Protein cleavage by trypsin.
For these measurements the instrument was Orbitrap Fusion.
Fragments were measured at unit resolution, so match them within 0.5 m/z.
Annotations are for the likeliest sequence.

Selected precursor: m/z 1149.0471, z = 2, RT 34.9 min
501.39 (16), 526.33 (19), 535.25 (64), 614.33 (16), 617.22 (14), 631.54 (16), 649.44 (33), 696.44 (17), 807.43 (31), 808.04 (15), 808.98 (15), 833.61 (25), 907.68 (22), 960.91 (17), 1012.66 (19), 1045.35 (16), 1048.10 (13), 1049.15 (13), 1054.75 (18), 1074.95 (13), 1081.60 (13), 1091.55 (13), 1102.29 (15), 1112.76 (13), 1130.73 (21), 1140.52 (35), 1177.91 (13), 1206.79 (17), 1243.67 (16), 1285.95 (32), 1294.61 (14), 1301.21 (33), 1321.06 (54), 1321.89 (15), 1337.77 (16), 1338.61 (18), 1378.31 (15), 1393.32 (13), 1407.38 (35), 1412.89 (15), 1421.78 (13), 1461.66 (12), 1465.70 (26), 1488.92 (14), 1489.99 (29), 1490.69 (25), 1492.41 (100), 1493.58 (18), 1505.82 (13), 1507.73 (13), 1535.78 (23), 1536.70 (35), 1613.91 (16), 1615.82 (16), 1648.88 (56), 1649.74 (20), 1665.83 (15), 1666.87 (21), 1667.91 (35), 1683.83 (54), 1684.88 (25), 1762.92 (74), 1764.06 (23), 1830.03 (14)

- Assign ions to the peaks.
  y5 at 535.25, y6 +N at 649.44, y8 +AL at 833.61, y12 at 1337.77, y13 +Q at 1465.70, y14 +A at 1536.70, y15 +F at 1683.83, y18++ +QLV at 1012.66, b5 at 614.33, b13 at 1535.78, b14 +L at 1648.88, b15 +N at 1762.92, y15-H2O at 1665.83, y15-NH3 at 1666.87, a13 at 1507.73, b9 or y10 at 1091.55, y11 or b10 at 1206.79, precursor-H2O++ at 1140.52, b14 M+1 at 1649.74, y15 M+1 at 1684.88, b15 M+1 at 1764.06

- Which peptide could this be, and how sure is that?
  IC[+57.0215]QLVFAQMDEEALNPYAGK
Probability: 99%